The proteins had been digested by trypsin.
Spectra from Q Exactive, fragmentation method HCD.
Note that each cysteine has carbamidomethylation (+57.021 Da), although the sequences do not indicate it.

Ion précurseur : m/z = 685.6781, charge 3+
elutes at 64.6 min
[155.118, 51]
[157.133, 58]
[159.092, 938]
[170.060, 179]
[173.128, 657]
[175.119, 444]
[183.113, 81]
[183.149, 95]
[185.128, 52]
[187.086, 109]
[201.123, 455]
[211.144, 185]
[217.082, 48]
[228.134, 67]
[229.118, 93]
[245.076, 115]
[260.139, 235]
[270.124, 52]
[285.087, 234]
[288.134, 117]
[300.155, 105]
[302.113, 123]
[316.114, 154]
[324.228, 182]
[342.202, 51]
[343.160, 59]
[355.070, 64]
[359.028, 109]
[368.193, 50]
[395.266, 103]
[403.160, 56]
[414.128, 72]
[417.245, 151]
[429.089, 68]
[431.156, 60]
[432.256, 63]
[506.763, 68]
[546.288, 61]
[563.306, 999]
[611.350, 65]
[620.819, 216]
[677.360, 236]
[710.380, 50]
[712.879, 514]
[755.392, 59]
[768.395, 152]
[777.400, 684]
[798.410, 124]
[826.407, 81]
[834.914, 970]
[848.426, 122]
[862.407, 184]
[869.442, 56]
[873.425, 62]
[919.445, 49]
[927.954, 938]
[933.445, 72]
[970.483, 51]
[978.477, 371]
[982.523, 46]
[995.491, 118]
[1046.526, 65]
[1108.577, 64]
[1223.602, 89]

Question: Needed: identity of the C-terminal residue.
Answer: Arginine (R).

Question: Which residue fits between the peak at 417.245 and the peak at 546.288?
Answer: The two peaks differ by 129.043; this matches glutamate (E), residue mass 129.043.

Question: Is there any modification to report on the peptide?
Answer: No.

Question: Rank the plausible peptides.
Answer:
1. VTWDEALDLFYRELER (prob. 99%)

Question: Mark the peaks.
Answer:
175.12 y1 +R
417.25 y3 +LE
546.29 y4 +E
506.76 y7^2 +FYR
563.31 y8^2 +L
620.82 y9^2 +D
677.36 y10^2 +L
712.88 y11^2 +A
777.40 y12^2 +E
834.91 y13^2 +D
927.95 y14^2 +W
978.48 y15^2 +T
201.12 b2 +VT
848.43 y6-NH3
995.49 y7-NH3
1108.58 y8-NH3
1223.60 y9-NH3
768.40 y12-H2O^2
826.41 y13-NH3^2
919.45 y14-NH3^2
183.11 b2-H2O
173.13 a2
157.13 internal AL-CO
185.13 internal AL
217.08 internal DE-CO
229.12 internal LD
245.08 internal DE
260.14 internal TW-CO
270.12 internal TW-H2O
288.13 internal TW
300.16 internal ALD
302.11 internal WD
316.11 internal DEA
342.20 internal LDL
403.16 internal TWD
431.16 internal WDE
159.09 immonium W

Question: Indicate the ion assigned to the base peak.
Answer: m/z 563.306 represents y8^2, namely the last 8 residues (LFYRELER), charge 2+.

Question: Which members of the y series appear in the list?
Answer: y1, y3, y4, y7, y8, y9, y10, y11, y12, y13, y14 and y15.